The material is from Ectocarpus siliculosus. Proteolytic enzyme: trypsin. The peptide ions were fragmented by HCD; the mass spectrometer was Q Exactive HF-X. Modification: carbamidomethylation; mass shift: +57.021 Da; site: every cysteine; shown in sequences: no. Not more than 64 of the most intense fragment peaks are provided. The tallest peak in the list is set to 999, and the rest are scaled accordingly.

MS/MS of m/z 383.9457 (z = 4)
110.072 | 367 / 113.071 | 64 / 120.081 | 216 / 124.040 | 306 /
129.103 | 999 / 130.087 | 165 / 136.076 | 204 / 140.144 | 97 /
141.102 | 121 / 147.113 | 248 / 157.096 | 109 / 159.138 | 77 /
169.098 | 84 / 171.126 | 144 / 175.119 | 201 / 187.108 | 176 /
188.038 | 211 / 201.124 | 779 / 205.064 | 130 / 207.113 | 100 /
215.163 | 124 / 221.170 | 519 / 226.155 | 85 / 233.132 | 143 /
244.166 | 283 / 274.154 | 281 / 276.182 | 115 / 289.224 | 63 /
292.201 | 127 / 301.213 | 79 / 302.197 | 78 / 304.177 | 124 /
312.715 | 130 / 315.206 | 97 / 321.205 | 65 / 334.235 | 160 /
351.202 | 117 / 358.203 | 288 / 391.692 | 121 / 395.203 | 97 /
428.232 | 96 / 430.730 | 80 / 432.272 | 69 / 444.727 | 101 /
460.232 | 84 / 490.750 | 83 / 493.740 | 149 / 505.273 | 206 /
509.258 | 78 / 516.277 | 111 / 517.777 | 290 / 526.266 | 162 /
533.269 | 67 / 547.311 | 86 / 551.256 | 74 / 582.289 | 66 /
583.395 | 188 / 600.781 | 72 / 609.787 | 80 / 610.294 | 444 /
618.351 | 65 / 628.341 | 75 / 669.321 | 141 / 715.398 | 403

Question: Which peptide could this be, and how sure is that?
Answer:
  RFKN(+0.98)GFHEGGSAPK: 0.99

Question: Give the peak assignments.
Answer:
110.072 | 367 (Imm-H) / 113.071 | 64 (none) / 120.081 | 216 (Imm-F) / 124.040 | 306 (none) /
129.103 | 999 (y1-H2O) / 130.087 | 165 (y1-NH3) / 136.076 | 204 (none) / 140.144 | 97 (none) /
141.102 | 121 (none) / 147.113 | 248 (y1) / 157.096 | 109 (none) / 159.138 | 77 (none) /
169.098 | 84 (none) / 171.126 | 144 (none) / 175.119 | 201 (none) / 187.108 | 176 (none) /
188.038 | 211 (none) / 201.124 | 779 (none) / 205.064 | 130 (none) / 207.113 | 100 (none) /
215.163 | 124 (none) / 221.170 | 519 (none) / 226.155 | 85 (y2-H2O) / 233.132 | 143 (none) /
244.166 | 283 (y2) / 274.154 | 281 (b4^2) / 276.182 | 115 (a2) / 289.224 | 63 (none) /
292.201 | 127 (none) / 301.213 | 79 (none) / 302.197 | 78 (none) / 304.177 | 124 (b2) /
312.715 | 130 (none) / 315.206 | 97 (y3) / 321.205 | 65 (none) / 334.235 | 160 (none) /
351.202 | 117 (none) / 358.203 | 288 (none) / 391.692 | 121 (y8^2) / 395.203 | 97 (none) /
428.232 | 96 (none) / 430.730 | 80 (none) / 432.272 | 69 (b3) / 444.727 | 101 (b7^2) /
460.232 | 84 (none) / 490.750 | 83 (none) / 493.740 | 149 (y10^2) / 505.273 | 206 (none) /
509.258 | 78 (none) / 516.277 | 111 (y6) / 517.777 | 290 (none) / 526.266 | 162 (none) /
533.269 | 67 (none) / 547.311 | 86 (none) / 551.256 | 74 (y11^2) / 582.289 | 66 (none) /
583.395 | 188 (none) / 600.781 | 72 (b11-H2O^2) / 609.787 | 80 (b11^2) / 610.294 | 444 (none) /
618.351 | 65 (none) / 628.341 | 75 (none) / 669.321 | 141 (none) / 715.398 | 403 (none)

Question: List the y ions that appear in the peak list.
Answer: y1, y2, y3, y6, y8, y10 and y11.

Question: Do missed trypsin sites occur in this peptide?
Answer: n = 2; after R1 and K3.